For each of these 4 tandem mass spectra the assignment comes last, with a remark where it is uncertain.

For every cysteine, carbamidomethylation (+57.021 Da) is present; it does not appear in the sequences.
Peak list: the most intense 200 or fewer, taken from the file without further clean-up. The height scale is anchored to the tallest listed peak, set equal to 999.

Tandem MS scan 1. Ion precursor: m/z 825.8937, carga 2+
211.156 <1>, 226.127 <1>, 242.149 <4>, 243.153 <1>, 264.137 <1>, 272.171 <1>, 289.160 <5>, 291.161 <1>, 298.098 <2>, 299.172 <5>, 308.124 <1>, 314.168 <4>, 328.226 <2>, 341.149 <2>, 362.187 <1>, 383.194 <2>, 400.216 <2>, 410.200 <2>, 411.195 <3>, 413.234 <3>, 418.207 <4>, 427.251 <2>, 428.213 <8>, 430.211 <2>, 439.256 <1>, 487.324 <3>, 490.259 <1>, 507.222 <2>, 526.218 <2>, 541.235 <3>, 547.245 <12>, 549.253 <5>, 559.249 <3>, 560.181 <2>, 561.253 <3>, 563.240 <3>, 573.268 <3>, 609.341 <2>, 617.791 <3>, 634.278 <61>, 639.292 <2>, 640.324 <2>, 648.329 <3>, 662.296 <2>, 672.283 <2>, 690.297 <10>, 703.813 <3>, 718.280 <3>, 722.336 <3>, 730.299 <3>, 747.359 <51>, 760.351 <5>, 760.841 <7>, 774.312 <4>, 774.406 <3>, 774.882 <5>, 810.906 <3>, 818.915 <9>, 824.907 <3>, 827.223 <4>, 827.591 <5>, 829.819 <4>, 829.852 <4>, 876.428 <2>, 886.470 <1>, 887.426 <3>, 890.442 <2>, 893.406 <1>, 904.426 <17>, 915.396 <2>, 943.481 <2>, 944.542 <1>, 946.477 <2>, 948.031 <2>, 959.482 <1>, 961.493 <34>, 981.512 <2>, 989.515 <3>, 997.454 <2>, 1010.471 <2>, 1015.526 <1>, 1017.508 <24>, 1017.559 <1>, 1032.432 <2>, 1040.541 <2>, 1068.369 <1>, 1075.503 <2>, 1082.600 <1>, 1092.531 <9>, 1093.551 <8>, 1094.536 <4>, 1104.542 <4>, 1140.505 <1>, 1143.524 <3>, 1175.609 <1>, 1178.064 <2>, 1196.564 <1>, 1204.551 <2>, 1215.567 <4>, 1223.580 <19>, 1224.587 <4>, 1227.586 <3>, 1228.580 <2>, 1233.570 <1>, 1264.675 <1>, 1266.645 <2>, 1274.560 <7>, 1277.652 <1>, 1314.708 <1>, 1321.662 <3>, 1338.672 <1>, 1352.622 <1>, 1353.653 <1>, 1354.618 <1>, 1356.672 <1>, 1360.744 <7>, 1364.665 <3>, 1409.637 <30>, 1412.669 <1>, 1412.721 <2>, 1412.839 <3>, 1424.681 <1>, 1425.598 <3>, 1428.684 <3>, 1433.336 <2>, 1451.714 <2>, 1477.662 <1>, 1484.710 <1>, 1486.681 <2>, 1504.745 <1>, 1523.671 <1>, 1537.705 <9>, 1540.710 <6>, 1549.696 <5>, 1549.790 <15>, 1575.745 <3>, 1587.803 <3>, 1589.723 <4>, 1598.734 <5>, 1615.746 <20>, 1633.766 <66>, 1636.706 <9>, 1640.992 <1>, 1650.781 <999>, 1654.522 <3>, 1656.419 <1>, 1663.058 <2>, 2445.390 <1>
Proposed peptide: LQGEMMK[hydroxyisobutyryl]LSEENR (strong, 90%)
Species: Mus musculus | Neutral mass: 1649.773 Da | Order not fixed by the main ion series: N12-R13
Fragment assignments:
| m/z | ion |
|---|---|
| 242.15 | b2 |
| 243.15 | b2 iso1 |
| 289.16 | y2 |
| 299.17 | b3 |
| 400.22 | a4 |
| 410.20 | b4-H2O |
| 418.21 | y3 |
| 428.21 | b4 |
| 547.25 | y4 |
| 559.25 | b5 |
| 634.28 | y5 |
| 662.30 | a6 |
| 672.28 | b6-H2O |
| 690.30 | b6 |
| 747.36 | y6 |
| 760.35 | y12-H2O++ |
| 760.84 | y12-NH3++ |
| 876.43 | a7 |
| 904.43 | b7 |
| 943.48 | y7-H2O |
| 961.49 | y7 |
| 989.52 | a8 |
| 1017.51 | b8 |
| 1075.50 | y8-NH3 |
| 1092.53 | y8 |
| 1104.54 | b9 |
| 1215.57 | b10-H2O |
| 1223.58 | y9 |
| 1224.59 | y9 iso1 |
| 1352.62 | y10 |
| 1409.64 | y11 |
| 1537.71 | y12 |
| 1650.78 | precursor |

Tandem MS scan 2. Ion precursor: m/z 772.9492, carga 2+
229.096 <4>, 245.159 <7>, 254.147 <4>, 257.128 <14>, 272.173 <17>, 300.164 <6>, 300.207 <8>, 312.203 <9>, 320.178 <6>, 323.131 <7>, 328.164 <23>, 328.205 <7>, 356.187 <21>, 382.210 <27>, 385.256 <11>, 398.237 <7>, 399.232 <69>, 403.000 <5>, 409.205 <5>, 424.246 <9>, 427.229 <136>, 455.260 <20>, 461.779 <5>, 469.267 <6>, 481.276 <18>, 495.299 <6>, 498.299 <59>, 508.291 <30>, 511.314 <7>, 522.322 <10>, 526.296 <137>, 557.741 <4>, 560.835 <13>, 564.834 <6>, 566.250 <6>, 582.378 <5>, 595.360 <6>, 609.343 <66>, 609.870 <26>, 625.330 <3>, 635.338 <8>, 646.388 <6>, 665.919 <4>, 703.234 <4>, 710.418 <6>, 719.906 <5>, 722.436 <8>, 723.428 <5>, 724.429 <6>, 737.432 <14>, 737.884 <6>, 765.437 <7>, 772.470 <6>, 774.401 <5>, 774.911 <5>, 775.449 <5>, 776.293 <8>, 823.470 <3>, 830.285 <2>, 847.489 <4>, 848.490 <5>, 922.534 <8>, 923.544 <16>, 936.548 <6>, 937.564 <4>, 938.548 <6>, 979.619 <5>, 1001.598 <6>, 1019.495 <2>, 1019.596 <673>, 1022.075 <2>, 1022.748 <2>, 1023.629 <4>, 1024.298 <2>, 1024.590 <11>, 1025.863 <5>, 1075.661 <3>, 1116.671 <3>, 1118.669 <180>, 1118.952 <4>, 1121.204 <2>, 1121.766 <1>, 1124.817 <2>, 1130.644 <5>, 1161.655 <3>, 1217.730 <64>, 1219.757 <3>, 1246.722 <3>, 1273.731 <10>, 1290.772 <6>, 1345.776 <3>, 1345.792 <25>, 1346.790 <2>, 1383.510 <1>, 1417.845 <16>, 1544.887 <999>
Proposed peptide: AGAGAVVPK[Lactyl]LSHLPR (strong, 85%)
Species: Mus musculus | Neutral mass: 1543.884 Da | Order not fixed by the main ion series: G2-A3, P14-R15
Fragment assignments:
| m/z | ion |
|---|---|
| 257.13 | b4 |
| 272.17 | y2 |
| 328.16 | b5 |
| 385.26 | y3 |
| 399.23 | a6 |
| 427.23 | b6 |
| 461.78 | y7++ |
| 508.29 | b7-H2O |
| 522.32 | y4 |
| 526.30 | b7 |
| 609.34 | y5 |
| 722.44 | y6 |
| 737.43 | y14++ |
| 823.47 | b9 |
| 922.53 | y7 |
| 936.55 | b10 |
| 1001.60 | y8-H2O |
| 1019.60 | y8 |
| 1118.67 | y9 |
| 1217.73 | y10 |
| 1273.73 | b13 |
| 1345.79 | y12 |
| 1346.79 | y12 iso1 |
| 1544.89 | precursor |

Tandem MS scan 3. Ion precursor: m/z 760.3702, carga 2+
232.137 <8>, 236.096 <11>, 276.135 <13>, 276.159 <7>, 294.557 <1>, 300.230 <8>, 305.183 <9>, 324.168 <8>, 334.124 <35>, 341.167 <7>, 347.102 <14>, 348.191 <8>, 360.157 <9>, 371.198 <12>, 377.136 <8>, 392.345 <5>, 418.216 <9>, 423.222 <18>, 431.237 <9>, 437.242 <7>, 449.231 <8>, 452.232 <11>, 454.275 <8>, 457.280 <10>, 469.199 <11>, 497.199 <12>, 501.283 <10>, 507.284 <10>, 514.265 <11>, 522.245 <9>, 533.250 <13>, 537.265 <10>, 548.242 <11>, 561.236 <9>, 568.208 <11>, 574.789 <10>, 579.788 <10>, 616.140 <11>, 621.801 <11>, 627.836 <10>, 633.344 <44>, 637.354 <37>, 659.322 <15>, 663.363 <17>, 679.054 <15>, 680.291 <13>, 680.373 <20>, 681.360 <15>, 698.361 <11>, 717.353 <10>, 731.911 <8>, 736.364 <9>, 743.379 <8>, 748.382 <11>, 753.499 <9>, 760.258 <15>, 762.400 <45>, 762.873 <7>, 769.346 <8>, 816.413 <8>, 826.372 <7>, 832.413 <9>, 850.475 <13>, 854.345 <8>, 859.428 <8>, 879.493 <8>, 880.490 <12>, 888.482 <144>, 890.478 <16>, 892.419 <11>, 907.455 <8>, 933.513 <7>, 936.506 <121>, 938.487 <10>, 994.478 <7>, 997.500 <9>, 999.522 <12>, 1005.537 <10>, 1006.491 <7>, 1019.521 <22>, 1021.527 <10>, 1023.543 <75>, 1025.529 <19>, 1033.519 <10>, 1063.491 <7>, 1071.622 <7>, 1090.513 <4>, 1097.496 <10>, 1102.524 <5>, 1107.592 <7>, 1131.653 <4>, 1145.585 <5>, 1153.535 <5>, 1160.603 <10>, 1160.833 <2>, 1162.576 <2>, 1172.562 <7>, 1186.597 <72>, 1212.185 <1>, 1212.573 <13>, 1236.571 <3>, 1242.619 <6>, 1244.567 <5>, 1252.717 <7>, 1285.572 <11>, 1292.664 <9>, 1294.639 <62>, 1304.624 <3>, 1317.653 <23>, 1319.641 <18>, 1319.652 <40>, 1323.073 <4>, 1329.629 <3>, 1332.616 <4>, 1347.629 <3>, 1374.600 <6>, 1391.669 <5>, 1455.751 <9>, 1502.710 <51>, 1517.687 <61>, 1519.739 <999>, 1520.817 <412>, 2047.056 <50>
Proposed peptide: AMMYSGELK[hydroxyisobutyryl]FEK (weak, 40%)
Neutral mass: 1518.726 Da
Fragment assignments:
| m/z | ion |
|---|---|
| 276.16 | y2 |
| 334.12 | b3 |
| 423.22 | y3 |
| 431.24 | y6-H2O++ |
| 637.35 | y4 |
| 659.32 | y10++ |
| 936.51 | y7 |
| 1023.54 | y8 |
| 1097.50 | b9 |
| 1186.60 | y9 |
| 1244.57 | b10 |

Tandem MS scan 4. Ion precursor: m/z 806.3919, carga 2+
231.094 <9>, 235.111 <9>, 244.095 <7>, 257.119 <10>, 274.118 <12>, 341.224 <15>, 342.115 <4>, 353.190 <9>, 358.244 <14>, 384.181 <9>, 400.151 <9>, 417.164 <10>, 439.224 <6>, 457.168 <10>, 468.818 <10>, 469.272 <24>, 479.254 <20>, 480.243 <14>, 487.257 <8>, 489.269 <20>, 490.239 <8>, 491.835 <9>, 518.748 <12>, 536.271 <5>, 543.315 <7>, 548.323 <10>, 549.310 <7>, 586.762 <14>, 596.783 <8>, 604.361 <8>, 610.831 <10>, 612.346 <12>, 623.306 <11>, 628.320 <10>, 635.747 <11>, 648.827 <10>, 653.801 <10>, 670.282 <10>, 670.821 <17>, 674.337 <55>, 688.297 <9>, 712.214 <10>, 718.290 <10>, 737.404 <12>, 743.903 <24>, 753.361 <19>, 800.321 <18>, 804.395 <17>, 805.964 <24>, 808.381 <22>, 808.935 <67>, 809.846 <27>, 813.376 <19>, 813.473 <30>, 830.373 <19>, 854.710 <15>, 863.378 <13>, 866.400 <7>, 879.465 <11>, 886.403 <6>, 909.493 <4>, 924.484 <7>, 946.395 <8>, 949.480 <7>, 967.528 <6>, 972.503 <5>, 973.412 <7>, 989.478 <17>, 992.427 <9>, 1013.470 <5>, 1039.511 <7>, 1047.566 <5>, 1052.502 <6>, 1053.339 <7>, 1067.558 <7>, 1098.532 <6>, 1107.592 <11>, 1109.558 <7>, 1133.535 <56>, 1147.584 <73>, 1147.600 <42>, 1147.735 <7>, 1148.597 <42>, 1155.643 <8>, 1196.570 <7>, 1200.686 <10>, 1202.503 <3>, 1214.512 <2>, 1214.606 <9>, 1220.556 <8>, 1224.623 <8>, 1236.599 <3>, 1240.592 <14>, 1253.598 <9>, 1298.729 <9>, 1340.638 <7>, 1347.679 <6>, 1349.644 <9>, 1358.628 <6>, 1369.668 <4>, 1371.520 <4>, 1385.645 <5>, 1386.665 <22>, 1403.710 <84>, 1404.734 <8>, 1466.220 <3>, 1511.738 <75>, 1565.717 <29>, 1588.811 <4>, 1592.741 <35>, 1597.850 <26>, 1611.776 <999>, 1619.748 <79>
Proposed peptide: TYK[hydroxyisobutyryl]GSEEELNDIK (weak, 40%)
Neutral mass: 1610.769 Da
Fragment assignments:
| m/z | ion |
|---|---|
| 479.25 | b3 |
| 489.27 | y4 |
| 536.27 | b4 |
| 623.31 | b5 |
| 674.34 | y11++ |
| 863.38 | b7-H2O |
| 989.48 | y8 |
| 992.43 | b8-H2O |
| 1133.54 | y10 |
| 1347.68 | y11 |
| 1611.78 | precursor |

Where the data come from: The biological material was derived from Mus musculus. Proteins were proteolysed with trypsin. Mass spectrometer: timsTOF Pro. Fragments with a clear isotope pattern were recalculated as singly charged ions.